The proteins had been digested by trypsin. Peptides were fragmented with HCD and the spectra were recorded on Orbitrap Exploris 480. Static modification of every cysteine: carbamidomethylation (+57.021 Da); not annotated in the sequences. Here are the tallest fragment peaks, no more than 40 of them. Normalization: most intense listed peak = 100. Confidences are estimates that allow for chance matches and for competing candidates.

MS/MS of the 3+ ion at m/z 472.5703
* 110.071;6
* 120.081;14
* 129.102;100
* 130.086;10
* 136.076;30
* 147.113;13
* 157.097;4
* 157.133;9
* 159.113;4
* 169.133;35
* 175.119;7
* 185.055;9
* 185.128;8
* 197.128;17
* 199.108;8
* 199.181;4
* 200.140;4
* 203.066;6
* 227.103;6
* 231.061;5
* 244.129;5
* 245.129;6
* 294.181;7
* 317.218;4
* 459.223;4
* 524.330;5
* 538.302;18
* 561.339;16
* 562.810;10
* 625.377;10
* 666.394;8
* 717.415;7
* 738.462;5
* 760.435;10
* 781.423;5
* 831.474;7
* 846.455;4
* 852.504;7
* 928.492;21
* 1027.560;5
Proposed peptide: DDTTMNITHVIR - 90%
Modifications: none | Molecular formula: C58H98N18O21S | Measured neutral mass: 1414.689 Da | Specificity: one end was not made by the enzyme
Fragment annotation: y5 625.377; y1 175.119; y7 852.504; a2 203.066; imm H 110.071; y6 738.462; y4 524.330; b2 231.061